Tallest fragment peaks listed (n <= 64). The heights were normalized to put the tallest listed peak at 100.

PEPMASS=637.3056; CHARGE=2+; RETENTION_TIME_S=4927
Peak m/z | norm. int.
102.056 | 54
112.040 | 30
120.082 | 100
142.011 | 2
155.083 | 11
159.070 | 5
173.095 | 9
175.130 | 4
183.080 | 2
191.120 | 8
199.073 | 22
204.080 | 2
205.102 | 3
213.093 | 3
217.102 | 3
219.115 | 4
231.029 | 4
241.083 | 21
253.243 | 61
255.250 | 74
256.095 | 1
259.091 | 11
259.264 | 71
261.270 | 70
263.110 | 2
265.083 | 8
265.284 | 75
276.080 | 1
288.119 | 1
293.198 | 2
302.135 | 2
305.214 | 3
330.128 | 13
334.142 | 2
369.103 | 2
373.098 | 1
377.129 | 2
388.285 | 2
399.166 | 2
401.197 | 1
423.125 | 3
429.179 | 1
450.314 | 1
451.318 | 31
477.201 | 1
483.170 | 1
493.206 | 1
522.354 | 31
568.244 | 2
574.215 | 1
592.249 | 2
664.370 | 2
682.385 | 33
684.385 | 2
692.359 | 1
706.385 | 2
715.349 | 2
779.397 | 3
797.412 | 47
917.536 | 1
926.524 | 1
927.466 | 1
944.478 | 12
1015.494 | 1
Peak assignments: 451.318 [y1], 522.354 [y2], 682.385 [y3], 797.412 [y4], 944.478 [y5], 259.091 [b2], 330.128 [b3], 477.201 [b4], 664.370 [y3-H2O], 779.397 [y4-H2O], 241.083 [b2-H2O], 574.215 [b5-H2O], 102.056 [a1], 302.135 [a3], 120.082 [imm F], 305.214 [tag ion]
Peptide call: (ac)-SEAFDC(cam)AK(tmtpro)
Confidence: almost certain, 99%
Explained intensity: 42%
Backbone bonds with an ion: 6 of 7
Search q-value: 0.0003

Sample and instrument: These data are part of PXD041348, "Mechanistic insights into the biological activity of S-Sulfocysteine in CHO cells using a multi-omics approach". The specimen is from Cricetulus griseus. Protease for the digest: trypsin. MS used: timsTOF Pro.